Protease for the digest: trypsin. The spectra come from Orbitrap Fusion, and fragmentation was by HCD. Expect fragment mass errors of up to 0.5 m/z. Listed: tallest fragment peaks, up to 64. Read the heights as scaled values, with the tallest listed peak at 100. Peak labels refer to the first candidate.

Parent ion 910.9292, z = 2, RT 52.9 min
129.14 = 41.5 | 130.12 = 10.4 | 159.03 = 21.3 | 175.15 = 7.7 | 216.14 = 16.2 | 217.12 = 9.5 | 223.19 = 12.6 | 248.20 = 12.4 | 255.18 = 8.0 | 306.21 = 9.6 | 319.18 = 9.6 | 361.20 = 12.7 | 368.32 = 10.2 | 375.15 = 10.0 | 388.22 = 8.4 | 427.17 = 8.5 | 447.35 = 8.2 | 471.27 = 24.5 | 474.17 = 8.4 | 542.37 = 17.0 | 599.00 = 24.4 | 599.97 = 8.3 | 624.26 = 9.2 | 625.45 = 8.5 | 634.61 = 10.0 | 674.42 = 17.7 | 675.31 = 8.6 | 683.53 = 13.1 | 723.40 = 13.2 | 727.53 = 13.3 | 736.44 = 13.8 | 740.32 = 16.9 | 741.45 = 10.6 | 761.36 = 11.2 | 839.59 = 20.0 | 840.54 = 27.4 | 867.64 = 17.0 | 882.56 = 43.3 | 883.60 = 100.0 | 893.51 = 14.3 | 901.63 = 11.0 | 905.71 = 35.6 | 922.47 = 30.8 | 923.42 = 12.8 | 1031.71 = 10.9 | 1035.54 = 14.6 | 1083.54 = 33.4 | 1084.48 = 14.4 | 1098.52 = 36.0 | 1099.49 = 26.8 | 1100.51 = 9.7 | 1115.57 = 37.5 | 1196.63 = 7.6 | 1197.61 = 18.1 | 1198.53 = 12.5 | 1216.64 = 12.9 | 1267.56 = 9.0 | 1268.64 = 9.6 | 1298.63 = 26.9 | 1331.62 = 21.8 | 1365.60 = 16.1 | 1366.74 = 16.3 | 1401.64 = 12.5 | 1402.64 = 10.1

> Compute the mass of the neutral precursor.
The calculation (m/z − 1.00728) × 2 returns 1819.844 Da.

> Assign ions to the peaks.
y1-H2O = 129.14, b2 = 216.14, y2 = 248.20, b3-H2O = 255.18, y3 = 319.18, b6 = 624.26, y6 = 674.42, y6 isotope = 675.31, b7 = 723.40, y7 = 761.36, y16^2 = 867.64, y10 = 1098.52, y10 isotope = 1099.49, y11 = 1197.61, y11 isotope = 1198.53, y13 = 1401.64, y13 isotope = 1402.64

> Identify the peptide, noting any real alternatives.
SKGFGFVCFSSPEEATK 99%

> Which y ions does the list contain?
y2, y3, y6, y7, y10, y11, y13 and y16.